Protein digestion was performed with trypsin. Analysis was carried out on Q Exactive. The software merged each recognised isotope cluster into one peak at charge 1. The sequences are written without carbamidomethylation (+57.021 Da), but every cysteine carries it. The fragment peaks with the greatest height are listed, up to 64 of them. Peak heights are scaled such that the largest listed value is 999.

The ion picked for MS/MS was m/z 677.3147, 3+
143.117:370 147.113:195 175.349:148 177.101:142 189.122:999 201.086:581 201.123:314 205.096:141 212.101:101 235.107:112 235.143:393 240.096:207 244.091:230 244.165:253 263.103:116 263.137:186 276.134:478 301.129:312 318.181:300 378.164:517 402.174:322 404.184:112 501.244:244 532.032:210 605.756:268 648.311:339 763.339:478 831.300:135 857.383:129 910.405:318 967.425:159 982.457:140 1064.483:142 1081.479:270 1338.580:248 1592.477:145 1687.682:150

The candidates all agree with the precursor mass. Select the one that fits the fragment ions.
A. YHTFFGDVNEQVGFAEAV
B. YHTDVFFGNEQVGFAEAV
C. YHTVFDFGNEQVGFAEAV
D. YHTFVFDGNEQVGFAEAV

Pick C, YHTVFDFGNEQVGFAEAV.

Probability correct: 99%
Annotated peaks:
ion	m/z
y_2+ +AV	189.12
b_2+ +YH	301.13
b_3+ +T	402.17
b_4+ +V	501.24
b_5+ +F	648.31
b_6+ +D	763.34
b_7+ +F	910.41
b_8+ +G	967.43
b_9+ +N	1081.48
b_10++ +E	605.76
b_11+ +Q	1338.58
int GFA	276.13